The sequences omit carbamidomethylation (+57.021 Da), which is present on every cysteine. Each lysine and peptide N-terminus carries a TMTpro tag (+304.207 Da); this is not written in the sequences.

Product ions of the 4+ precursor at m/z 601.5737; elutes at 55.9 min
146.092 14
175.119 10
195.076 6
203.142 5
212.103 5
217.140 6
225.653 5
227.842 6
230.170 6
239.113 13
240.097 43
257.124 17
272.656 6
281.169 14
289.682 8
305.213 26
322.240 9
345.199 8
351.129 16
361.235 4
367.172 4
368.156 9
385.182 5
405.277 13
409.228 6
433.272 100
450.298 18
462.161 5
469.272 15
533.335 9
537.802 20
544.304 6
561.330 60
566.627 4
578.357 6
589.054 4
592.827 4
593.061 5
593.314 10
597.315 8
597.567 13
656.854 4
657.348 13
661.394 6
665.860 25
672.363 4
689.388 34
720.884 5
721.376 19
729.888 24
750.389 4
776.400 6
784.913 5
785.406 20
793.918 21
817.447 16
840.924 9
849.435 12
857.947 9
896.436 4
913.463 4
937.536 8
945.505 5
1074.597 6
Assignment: QQQQQQQQHSENKR - near certain
PTMs: only the fixed ones; Theoretical neutral mass: 2402.2660 Da; Explained intensity: 69%; Bond coverage: 11 of 13; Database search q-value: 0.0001; Source protein: ATP-dependent RNA helicase DHX29 (DHX29, Q7Z478); Neutral mass: 2402.266 Da
Ion assignments:
175.12,y_1
203.14,y_2+++
257.12,int QQ
305.21,cleaved tag
361.24,y_3++
385.18,int QQQ
405.28,a_1
433.27,b_1
469.27,y_5++
533.34,a_2
537.80,y_6++
544.30,b_2-NH3
561.33,b_2
592.83,y_7-H2O++
593.31,y_7-NH3++
597.32,precursor-NH3++++
597.57,precursor-NH3++++ isotope
656.85,y_8-H2O++
657.35,y_8-NH3++
661.39,a_3
665.86,y_8++
672.36,b_3-NH3
689.39,b_3
720.88,y_9-H2O++
721.38,y_9-NH3++
729.89,y_9++
784.91,y_10-H2O++
785.41,y_10-NH3++
793.92,y_10++
817.45,b_4
849.44,y_11-NH3++
857.95,y_11++
913.46,y_12-NH3++
937.54,y_5
945.51,b_5
1074.60,y_6

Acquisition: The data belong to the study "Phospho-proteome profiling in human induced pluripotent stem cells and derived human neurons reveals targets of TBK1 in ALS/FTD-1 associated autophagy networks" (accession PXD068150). The material is from Homo sapiens. Sample conditions: method: TMTpro 18-plex, Orbitrap HCD MS2. Proteins were subjected to digestion with trypsin. The spectra were recorded with HCD fragmentation.